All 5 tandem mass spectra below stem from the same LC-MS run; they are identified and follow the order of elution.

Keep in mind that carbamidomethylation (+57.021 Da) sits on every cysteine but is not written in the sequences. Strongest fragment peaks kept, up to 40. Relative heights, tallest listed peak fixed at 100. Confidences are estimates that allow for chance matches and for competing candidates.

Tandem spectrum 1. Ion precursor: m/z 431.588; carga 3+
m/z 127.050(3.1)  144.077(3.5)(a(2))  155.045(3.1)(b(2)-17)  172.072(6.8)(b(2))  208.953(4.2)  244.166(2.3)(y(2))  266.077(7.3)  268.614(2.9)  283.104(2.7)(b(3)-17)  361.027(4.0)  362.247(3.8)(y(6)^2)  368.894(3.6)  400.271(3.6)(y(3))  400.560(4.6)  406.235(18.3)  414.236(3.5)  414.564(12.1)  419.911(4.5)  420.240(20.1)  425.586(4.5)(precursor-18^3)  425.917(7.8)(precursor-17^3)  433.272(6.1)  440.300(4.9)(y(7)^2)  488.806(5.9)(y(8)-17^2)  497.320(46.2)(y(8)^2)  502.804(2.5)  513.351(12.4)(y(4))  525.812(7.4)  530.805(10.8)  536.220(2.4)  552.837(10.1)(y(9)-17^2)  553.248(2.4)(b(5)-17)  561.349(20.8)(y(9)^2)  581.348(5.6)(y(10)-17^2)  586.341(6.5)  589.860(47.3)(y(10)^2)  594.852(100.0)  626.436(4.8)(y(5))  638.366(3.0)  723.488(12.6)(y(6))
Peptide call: NGQNRPLIRPK, probability 99%

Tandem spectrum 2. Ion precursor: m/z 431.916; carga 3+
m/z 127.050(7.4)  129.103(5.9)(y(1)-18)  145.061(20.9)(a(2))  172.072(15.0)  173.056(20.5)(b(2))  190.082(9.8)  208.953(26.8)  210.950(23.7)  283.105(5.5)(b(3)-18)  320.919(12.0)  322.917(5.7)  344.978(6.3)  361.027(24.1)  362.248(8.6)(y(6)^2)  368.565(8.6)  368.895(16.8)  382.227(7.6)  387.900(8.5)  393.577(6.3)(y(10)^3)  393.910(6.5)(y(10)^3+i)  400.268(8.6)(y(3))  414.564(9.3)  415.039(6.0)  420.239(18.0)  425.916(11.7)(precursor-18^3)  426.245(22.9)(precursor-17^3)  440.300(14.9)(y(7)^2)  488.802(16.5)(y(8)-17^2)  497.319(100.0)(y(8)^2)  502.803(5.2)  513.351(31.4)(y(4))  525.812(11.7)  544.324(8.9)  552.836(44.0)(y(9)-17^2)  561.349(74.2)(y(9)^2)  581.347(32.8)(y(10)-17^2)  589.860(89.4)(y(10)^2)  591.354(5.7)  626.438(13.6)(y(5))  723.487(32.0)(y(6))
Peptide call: N[Deamidated]GQNRPLIRPK, probability 99%

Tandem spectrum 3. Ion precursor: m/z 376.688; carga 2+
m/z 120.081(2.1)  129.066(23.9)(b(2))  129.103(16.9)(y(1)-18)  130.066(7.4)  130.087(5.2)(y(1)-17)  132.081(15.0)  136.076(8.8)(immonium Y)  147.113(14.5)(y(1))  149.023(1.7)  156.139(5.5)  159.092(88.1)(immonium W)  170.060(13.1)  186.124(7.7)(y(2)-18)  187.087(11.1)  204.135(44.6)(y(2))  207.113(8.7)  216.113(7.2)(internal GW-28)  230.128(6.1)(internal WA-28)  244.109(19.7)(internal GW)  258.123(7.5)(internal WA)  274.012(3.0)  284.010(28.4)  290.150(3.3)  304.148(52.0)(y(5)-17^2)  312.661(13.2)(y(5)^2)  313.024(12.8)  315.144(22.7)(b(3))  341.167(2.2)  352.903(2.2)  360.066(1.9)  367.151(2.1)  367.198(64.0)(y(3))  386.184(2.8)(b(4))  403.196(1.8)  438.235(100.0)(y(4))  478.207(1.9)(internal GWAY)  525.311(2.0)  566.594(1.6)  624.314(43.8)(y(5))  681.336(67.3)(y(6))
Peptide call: AGWAYGK, probability 99%

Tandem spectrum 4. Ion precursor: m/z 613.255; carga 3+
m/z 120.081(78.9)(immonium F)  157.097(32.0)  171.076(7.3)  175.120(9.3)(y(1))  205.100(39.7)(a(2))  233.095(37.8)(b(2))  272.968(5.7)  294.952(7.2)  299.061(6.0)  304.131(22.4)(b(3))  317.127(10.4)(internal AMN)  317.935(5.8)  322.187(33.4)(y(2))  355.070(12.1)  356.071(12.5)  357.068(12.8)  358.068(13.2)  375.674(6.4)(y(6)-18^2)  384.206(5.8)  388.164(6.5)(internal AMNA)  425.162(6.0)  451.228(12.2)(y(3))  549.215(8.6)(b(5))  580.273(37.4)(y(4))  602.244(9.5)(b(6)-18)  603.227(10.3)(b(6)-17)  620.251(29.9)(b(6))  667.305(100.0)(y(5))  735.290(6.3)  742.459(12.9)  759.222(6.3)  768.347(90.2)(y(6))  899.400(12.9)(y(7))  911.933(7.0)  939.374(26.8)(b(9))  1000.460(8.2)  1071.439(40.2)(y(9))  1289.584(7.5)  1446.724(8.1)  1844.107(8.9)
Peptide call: TMAMNAFGDMTSEEFR, probability 99%

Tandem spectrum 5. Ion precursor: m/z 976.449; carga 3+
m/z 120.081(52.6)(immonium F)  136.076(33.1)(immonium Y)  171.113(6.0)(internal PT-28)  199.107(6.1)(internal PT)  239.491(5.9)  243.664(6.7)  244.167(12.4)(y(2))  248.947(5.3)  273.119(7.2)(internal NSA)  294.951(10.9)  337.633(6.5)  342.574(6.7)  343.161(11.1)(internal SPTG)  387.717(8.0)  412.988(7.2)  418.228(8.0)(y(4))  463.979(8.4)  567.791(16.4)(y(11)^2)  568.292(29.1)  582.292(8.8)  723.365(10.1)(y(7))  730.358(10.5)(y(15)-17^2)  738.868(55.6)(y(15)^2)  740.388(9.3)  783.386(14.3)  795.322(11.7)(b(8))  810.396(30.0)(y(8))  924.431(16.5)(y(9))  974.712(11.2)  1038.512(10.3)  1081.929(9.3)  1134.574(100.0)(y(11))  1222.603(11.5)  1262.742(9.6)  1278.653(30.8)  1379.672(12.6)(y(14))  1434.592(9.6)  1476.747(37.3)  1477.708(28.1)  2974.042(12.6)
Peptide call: SAYGGPDFSSTFFSPTGSPLNSAAYSSPK, probability 90%

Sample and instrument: The sample was prepared from Homo sapiens. Fragmented by HCD.